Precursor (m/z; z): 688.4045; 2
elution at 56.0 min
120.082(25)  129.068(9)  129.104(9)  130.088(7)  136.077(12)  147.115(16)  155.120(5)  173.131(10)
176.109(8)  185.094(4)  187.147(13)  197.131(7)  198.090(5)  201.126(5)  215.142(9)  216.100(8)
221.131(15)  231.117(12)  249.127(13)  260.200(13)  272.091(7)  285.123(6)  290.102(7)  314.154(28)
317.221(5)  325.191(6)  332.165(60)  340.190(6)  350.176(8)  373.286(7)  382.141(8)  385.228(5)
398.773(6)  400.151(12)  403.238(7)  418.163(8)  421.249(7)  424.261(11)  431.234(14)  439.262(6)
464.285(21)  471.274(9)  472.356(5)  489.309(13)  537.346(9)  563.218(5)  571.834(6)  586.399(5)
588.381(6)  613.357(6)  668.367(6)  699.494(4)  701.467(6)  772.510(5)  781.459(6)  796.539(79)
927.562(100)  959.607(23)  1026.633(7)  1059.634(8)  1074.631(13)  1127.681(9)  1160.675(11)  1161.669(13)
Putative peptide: FTTVPELVTQLK
Match confidence: 99%
Also possible: none in contention
Chemical formula: C64H106N14O19 | Bonds covered: 8 of 11 | Species: Leuconostoc gelidum | Precursor neutral mass: 1374.794 Da
Peak assignments:
- 120.082: imm F
- 129.104: y1-H2O
- 130.088: y1-NH3
- 147.115: y1
- 173.131: int(TV-CO)
- 197.131: int(VP)
- 201.126: int(TV)
- 221.131: a2
- 231.117: b2-H2O
- 249.127: b2
- 260.200: y2
- 332.165: b3-H2O
- 340.190: int(PEL)
- 350.176: b3
- 431.234: b4-H2O
- 439.262: int(VPEL)
- 464.285: y8++
- 489.309: y4
- 588.381: y5
- 668.367: int(PELVTQ)
- 701.467: y6
- 927.562: y8
- 1026.633: y9
- 1127.681: y10
Likely co-fragmented peptide: AGSSDYPLNVILK, 2+, precursor 688.88. Ions: b2 129.068, b3 216.100, y3 373.286, b5 418.163, y4 472.356, y5 586.399, y7 796.539, y8 959.607, y9 1074.631, y10 1161.669

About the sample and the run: Recorded for this sample: material: bacterial cells; medium: meat simulation medium; time: exponential growth phase. Protease for the digest: trypsin. The instrument in this experiment was Q Exactive HF-X; ions were fragmented by HCD.